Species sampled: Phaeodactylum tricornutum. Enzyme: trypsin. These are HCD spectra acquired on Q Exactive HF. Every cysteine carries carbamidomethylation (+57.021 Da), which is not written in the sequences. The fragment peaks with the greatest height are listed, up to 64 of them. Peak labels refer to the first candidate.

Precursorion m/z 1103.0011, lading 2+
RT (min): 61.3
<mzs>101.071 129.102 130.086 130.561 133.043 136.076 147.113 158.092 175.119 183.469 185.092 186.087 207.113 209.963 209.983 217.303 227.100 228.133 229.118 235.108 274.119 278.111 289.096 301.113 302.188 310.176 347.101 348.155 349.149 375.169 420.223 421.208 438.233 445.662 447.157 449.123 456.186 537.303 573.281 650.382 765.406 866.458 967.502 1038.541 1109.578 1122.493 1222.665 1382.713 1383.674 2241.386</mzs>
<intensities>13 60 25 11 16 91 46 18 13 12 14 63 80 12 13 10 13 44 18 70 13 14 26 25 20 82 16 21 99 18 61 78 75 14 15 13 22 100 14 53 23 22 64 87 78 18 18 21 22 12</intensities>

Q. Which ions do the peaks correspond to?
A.
147.11 → y1
310.18 → y2
438.23 → y3
537.30 → y4
650.38 → y5
765.41 → y6
866.46 → y7
967.50 → y8
1038.54 → y9
1109.58 → y10
1222.67 → y11
1382.71 → y12
235.11 → b2
349.15 → b3
129.10 → y1-H2O
130.09 → y1-NH3
420.22 → y3-H2O
421.21 → y3-NH3
207.11 → a2
158.09 → int(NA-CO)
186.09 → int(NA)
228.13 → int(VQ)
229.12 → int(DI)
274.12 → int(CL)
278.11 → int(YN)
289.10 → int(CQ)
301.11 → int(NAD)
347.10 → int(ADC)
449.12 → int(CQC)
101.07 → imm. Q
133.04 → imm. C(cam)
136.08 → imm. Y

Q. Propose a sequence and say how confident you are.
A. AYNADCQCLAATTDIVQYK
Probability correct: 99%
Could also be: none